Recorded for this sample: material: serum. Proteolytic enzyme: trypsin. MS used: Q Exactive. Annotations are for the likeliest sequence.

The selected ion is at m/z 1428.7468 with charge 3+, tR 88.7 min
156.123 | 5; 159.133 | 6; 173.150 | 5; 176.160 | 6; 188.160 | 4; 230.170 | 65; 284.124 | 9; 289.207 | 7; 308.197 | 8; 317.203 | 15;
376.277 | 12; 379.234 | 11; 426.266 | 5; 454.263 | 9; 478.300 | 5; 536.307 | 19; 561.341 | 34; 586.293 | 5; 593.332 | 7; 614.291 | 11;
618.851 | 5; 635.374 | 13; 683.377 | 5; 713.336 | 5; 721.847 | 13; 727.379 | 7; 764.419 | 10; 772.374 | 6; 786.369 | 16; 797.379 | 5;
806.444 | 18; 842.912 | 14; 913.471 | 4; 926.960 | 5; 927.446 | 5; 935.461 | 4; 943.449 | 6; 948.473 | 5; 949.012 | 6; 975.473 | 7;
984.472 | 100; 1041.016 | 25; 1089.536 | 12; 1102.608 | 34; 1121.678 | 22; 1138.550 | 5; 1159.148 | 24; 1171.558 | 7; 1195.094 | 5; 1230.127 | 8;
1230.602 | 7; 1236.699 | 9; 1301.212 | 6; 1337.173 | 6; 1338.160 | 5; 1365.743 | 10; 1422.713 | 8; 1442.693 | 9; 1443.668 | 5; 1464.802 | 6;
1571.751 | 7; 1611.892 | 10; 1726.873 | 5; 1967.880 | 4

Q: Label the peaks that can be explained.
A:
376.277  y1
536.307  y2
635.374  y3
764.419  y4
1121.678  y5
561.341  y5++
1236.699  y6
618.851  y6++
1365.743  y7
683.377  y7++
1464.802  y8
1611.892  y9
806.444  y9++
949.012  y12++
1102.608  y15++
1159.148  y16++
317.203  b1
454.263  b2
614.291  b3
727.379  b4
943.449  b6
1171.558  b8
586.293  b8++
1442.693  b10
721.847  b10++
1571.751  b11
786.369  b11++
842.912  b12++
926.960  b14++
984.472  b15++
1041.016  b16++
1089.536  b17++
1230.127  b20++
1337.173  b22++
713.336  b10-NH3++
975.473  b15-H2O++
289.207  a1
426.266  a2
284.124  internal-PAD
308.197  internal-LPP
379.234  internal-PPLA
478.300  internal-PPLAV
593.332  internal-PPLAVD
230.170  tag ion

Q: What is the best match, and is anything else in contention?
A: [TMT6plex]-SHC[Carbamidomethyl]ISEVERDELPADLPPLAVDFVEDK[TMT6plex]EVC[Carbamidomethyl]K[TMT6plex]
Estimated confidence: 0.99

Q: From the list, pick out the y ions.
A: y1, y2, y3, y4, y5, y6, y7, y8, y9, y12, y15 and y16.